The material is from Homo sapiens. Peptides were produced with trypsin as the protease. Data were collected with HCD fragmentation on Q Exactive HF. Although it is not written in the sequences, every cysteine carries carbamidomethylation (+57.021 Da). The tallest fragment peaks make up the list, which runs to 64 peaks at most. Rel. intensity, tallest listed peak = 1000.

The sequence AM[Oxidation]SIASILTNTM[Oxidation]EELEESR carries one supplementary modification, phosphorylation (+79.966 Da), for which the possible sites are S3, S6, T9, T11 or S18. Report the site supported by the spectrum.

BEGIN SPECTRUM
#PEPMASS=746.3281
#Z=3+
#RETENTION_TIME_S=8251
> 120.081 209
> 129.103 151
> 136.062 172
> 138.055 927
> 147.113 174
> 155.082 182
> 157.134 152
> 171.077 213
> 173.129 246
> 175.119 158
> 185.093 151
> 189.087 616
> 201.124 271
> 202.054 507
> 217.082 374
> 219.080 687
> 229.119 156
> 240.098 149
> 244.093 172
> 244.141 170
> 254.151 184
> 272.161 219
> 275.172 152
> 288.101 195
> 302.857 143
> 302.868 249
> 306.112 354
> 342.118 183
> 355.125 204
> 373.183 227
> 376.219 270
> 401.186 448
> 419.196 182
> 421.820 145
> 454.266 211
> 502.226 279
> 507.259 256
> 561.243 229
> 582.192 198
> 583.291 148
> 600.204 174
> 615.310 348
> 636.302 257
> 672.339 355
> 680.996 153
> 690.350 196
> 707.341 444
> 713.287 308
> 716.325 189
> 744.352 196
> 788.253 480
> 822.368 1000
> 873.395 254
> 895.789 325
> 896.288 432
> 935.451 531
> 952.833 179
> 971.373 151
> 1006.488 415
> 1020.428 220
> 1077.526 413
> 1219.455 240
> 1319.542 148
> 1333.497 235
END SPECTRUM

Result: site S18, AM[Oxidation]SIASILTNTM[Oxidation]EELEES[Phospho]R. ion(s): y2 at 342.118, y4 at 600.204 and y5 at 713.287 | fits: S18 | does not fit: T11. Placement on S18 fits y5 at 713.287, y9 at 1219.455 and y10 at 1333.497; placement on T9 does not. The signal assigned to y5 at 713.287, y9 at 1219.455 and y10 at 1333.497 is compatible with S18 and not with S6.

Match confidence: secure, 99%
Marked peaks: b2 (219.080); b4-H2O (401.186); b7-H2O (672.339); b3 (306.112); y5-H3PO4 (615.310); y5 (713.287); y4-H3PO4 (502.226); y7-H3PO4 (873.395); y9 (1219.455); y10 (1333.497); y9-H3PO4²⁺ (561.243); y3-H3PO4 (373.183); y8-H3PO4 (1020.428); internal SIA (272.161); y4-H2O (582.192); y6-H3PO4 (744.352); b7 (690.350); b3-H2O (288.101); internal SIA-H2O (254.151); y2 (342.118); b4 (419.196); b2-CH4SO (155.082); y4 (600.204); y2-H3PO4 (244.141); y1 (175.119); y7 (971.373)